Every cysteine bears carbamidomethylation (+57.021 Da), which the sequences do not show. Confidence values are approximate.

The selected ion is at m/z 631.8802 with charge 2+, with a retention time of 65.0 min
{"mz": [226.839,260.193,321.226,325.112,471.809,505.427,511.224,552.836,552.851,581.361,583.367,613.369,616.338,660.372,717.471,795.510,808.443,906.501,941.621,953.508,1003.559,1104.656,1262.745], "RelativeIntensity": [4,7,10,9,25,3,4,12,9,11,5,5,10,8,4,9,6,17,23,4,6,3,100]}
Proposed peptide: TGYPKLFPVLK (secure)
PTMs: none; Share of listed intensity explained: 56%; From protein: Susd and RagB outer membrane lipoprotein (SAMN05444388_10227, A0A1M5IBB6); Species: Flavobacterium johnsoniae; Residues whose order the peaks leave open: P4-L6, F7-V9, L10-K11
Peak labels: 1262.745 -> parent | 941.621 -> y8 | 581.361 -> y10²⁺ | 552.851 -> y9²⁺ | 660.372 -> b6 | 260.193 -> y2 | 1003.559 -> b9

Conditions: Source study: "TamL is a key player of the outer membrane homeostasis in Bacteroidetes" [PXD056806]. organism=Flavobacterium johnsoniae. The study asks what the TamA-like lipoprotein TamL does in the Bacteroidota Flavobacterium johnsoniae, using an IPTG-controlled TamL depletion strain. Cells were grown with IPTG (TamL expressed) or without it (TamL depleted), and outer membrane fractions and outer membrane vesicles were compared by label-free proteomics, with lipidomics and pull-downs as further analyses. Recorded for this sample: medium: CYE medium. The proteins were cleaved with trypsin. The spectra were recorded on timsTOF Pro.